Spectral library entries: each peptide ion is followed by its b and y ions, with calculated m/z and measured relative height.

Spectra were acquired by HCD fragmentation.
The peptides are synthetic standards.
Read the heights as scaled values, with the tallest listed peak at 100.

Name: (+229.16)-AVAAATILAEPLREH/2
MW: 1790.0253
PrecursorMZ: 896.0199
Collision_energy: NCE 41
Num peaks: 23
156.077 32 y1
285.119 8 y2
301.207 100 b1
400.276 66 b2
441.220 6 y3
471.313 55 b3
542.350 44 b4
613.387 34 b5
651.357 48 y5
714.435 42 b6
753.964 5 b13^2
818.485 3 b14^2
851.437 8 y7
940.603 17 b8
964.521 9 y8
1011.640 8 b9
1077.605 4 y9
1140.683 8 b10
1178.653 6 y10
1249.690 9 y11
1320.727 9 y12
1391.764 14 y13
1490.833 8 y14

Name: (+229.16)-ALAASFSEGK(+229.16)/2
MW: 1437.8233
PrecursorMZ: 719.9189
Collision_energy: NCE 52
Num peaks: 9
301.207 100 b1
376.276 5 y1
414.291 52 b2
433.297 9 y2
485.328 34 b3
556.366 14 b4
562.340 2 y3
643.398 5 b5
649.372 2 y4

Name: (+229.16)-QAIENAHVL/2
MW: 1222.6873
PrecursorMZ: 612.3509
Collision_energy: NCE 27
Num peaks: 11
231.170 2 y2
358.229 1 b1
368.229 6 y3
497.269 100 b7^2
542.350 2 b3
546.804 59 b8^2
553.309 1 y5
671.393 3 b4
785.435 4 b5
856.473 18 b6
993.531 1 b7

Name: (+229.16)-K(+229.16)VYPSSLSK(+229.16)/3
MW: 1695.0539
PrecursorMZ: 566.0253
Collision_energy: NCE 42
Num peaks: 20
294.218 77 b1^2
343.752 100 b2^2
376.276 67 y1
424.258 6 y6^2
425.284 74 b3^2
463.308 77 y2
517.326 25 b5^2
560.842 25 b6^2
576.392 29 y3
587.428 40 b1
617.384 12 b7^2
660.900 5 b8^2
663.424 42 y4
686.497 20 b2
750.456 37 y5
847.509 86 y6
849.560 20 b3
1010.572 12 y7
1109.640 9 y8
1120.677 5 b6